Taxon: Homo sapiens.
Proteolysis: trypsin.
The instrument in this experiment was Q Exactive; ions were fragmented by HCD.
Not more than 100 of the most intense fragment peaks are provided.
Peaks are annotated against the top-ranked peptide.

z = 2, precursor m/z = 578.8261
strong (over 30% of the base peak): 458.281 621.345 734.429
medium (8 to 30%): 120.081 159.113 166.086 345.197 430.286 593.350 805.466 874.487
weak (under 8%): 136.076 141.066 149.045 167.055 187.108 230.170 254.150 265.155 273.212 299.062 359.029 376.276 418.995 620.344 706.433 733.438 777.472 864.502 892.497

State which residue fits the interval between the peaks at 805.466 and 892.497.
Here the gap is 87.031, a match for serine (S) with its residue mass of 87.032.

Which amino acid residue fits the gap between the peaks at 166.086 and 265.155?
The match is valine (V): gap 99.069, residue mass 99.068.

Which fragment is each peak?
y1+ +F = 166.086; y2+ +V = 265.155; b1+ +[+229.1629]-D = 345.197; b2+ +L = 458.281; b3+ +Y = 621.345; b4+ +L = 734.429; b5+ +A = 805.466; b6+ +S = 892.497; b6-H2O+ = 874.487; a2+ = 430.286; a3+ = 593.350; a4+ = 706.433; a5+ = 777.472; a6+ = 864.502; internal-SV-CO = 159.113; internal-SV = 187.108; immonium F = 120.081; immonium Y = 136.076; tag ion = 230.170

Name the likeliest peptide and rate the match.
1. [+229.1629]-DLYLASVF, probability 99%

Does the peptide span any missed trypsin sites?
No missed sites.